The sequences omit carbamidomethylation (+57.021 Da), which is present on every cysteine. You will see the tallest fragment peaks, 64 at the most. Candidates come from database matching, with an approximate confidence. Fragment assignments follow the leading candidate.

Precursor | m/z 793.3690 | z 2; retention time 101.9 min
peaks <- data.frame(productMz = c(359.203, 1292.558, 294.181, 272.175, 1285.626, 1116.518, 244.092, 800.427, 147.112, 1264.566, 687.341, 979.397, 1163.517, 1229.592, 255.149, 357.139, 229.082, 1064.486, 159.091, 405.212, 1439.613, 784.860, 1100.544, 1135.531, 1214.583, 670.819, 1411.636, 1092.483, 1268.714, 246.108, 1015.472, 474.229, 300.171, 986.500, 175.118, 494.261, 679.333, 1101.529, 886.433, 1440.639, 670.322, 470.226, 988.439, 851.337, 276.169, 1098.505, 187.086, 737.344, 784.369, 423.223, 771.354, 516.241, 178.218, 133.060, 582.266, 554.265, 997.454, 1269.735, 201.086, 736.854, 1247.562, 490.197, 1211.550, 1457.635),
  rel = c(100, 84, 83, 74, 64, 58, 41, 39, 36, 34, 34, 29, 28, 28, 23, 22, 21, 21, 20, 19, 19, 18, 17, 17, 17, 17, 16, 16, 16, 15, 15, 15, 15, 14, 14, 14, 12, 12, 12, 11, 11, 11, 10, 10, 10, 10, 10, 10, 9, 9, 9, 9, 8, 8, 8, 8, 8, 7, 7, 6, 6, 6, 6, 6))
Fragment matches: no assignments
Best candidate: unassigned
Measured neutral mass: 1584.723 Da

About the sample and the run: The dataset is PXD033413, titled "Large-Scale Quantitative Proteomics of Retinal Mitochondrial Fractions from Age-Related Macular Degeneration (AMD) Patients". Origin (species): Homo sapiens. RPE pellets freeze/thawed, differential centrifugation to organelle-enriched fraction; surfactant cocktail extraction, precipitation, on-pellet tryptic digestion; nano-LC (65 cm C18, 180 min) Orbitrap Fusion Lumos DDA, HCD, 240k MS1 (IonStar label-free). Recorded for this sample: material: retinal pigment epithelium, organelle-enriched fraction; clinical group: no AMD (Minnesota Grading System stage 1). Enzymatic digestion was performed using trypsin. The spectra were recorded on Orbitrap Fusion Lumos.